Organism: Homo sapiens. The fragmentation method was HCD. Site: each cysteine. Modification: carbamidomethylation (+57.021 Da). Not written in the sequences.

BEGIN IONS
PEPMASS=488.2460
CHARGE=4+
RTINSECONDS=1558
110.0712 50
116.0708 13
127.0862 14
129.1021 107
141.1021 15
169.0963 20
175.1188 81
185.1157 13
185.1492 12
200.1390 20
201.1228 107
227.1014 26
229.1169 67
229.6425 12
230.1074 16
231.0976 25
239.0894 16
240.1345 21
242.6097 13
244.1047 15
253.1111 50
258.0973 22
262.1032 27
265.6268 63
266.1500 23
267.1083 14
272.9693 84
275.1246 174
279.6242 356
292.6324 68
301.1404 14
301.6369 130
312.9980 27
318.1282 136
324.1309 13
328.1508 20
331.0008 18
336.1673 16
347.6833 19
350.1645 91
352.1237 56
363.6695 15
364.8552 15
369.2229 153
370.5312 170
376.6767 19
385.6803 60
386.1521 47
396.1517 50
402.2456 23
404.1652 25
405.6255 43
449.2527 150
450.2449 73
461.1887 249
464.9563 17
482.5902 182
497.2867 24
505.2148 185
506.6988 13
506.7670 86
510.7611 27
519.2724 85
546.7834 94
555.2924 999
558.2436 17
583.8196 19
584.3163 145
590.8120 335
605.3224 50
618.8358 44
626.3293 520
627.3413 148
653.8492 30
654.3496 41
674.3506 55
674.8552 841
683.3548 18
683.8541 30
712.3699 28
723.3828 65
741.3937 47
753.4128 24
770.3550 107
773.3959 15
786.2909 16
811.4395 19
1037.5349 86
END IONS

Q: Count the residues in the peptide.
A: The peptide has 17 residues.

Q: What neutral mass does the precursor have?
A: That works out to 1948.955 Da: (m/z − 1.00728) × 4.

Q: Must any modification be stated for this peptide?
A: No modification to report.

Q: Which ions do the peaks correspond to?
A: H immonium (110.0712), int PA-CO (141.1021), int PA (169.0963), y1 (175.1188), int ET (231.0976), int PAA (240.1345), b4-H2O²⁺ (244.1047), b4²⁺ (253.1111), int PPA (266.1500), int HE (267.1083), b2 (275.1246), b5-H2O²⁺ (292.6324), b5²⁺ (301.6369), int ETP (328.1508), b6²⁺ (350.1645), y9³⁺ (370.5312), b7-H2O²⁺ (376.6767), b7²⁺ (385.6803), b3-H2O (386.1521), y3 (402.2456), b3 (404.1652), y7²⁺ (449.2527), y12³⁺ (450.2449), y13³⁺ (482.5902), b4 (505.2148), y8²⁺ (506.7670), y9-NH3²⁺ (546.7834), y9²⁺ (555.2924), y10²⁺ (590.8120), y11²⁺ (626.3293), y12²⁺ (674.8552), y13²⁺ (723.3828), y6 (741.3937), b7 (770.3550)

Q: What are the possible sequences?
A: HHETPPAAPDRNPQNIR
Assignment confidence: very strong

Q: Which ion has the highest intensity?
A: m/z 555.2924 is due to y9²⁺, that is, the last 9 residues (PDRNPQNIR), charge 2+.